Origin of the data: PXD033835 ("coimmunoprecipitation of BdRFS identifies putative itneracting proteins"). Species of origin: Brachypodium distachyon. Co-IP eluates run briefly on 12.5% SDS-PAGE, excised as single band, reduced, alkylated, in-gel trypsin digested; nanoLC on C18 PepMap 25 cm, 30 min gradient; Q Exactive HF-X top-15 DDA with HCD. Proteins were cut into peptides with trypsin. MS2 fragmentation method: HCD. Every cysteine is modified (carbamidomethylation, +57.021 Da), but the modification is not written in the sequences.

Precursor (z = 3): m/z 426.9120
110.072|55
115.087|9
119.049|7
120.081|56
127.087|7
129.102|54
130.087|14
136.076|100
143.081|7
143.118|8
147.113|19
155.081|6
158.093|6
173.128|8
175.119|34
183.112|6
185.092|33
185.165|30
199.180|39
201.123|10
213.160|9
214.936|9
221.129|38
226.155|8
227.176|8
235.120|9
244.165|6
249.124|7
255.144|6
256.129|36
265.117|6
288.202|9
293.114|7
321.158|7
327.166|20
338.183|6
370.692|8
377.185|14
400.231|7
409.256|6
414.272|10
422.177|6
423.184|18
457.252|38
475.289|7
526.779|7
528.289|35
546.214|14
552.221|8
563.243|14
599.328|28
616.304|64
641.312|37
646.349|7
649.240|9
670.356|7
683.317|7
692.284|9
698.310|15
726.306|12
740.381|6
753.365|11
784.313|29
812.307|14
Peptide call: LIVTVHPSAGER 90%
PTMs: none | Chemical formula: C56H95N17O17 | Monoisotopic mass: 1277.7092 Da | Precursor mass error: +3.9 ppm | Cleavages seen: 4 of 11 | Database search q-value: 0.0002 | Protein match: Cysteine synthase (LOC100835065, I1IVG1) | Location: 344-355 | Organism: Brachypodium distachyon | Measured neutral mass: 1277.714 Da
Identified fragments: [(110.072, "H immonium"), (158.093, "y1-17"), (175.119, "y1"), (199.180, "a2"), (227.176, "b2"), (256.129, "int PSA"), (338.183, "int TVH"), (377.185, "y7^2"), (526.779, "y10^2"), (616.304, "y6"), (753.365, "y7")]